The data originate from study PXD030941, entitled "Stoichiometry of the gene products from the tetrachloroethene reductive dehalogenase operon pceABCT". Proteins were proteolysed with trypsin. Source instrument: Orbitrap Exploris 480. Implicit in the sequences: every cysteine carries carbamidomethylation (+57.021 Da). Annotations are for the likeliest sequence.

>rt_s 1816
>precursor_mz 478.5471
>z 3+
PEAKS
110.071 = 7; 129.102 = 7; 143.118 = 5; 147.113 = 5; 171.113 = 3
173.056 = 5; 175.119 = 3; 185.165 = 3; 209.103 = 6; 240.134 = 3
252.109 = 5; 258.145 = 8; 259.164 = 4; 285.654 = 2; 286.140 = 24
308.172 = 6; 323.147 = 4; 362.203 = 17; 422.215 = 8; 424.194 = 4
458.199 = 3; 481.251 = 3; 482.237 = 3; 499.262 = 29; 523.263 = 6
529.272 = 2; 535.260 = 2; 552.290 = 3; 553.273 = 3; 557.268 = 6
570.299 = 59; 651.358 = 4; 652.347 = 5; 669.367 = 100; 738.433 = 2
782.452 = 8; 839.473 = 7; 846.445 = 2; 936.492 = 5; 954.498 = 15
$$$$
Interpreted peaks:
Imm-H	110.071
y1	175.119
b4	458.199
a5	529.272
b5	557.268
Sequence: REDGVVGM(ox)DM(ox)HR, probability 0.90
Modifications: oxidation on M8 and oxidation on M10 | Elemental formula: C55H92N20O21S2 | Calculated mass: 1432.6187 Da | Mass error: +0.5 ppm | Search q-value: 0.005 | Precursor neutral mass: 1432.619 Da | Residues whose order the peaks leave open: R1-G4, V6-H11
Likely co-fragmented peptide: DGIVAHNTK (2+), giving y1 147.113, b2 173.056, b3 286.140, y3 362.203, y4 499.262, y5 570.299, y6 669.367, y7 782.452, y8 839.473